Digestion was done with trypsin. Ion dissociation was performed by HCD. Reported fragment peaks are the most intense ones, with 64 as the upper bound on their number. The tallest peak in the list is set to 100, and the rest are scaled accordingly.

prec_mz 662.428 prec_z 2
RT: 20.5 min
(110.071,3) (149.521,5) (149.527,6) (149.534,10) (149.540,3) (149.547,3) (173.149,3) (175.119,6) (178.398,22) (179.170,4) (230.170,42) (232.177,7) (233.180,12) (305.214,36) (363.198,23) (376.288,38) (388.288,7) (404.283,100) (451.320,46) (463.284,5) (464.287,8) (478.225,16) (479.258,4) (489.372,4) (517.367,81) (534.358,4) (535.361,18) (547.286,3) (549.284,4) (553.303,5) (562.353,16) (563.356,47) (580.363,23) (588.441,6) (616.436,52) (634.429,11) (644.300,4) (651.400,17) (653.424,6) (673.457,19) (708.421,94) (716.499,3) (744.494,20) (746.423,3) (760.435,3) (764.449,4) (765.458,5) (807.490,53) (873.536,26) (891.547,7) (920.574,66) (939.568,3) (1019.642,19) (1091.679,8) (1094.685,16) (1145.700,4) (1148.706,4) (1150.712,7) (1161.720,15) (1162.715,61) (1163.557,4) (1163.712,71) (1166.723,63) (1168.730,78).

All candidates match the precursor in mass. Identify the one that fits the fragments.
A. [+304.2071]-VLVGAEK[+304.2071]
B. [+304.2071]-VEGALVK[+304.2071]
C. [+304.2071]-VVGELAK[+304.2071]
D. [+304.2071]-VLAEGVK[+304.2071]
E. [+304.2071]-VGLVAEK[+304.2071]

(A)

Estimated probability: 0.99
Identified fragments: 305.214 whole tag | 376.288 a1 | 404.283 b1 | 451.320 y1 | 489.372 a2 | 517.367 b2 | 562.353 y2-H2O | 580.363 y2 | 588.441 a3 | 616.436 b3 | 651.400 y3 | 653.424 precursor-H2O(2+) | 673.457 b4 | 708.421 y4 | 716.499 a5 | 744.494 b5 | 807.490 y5 | 873.536 b6 | 920.574 y6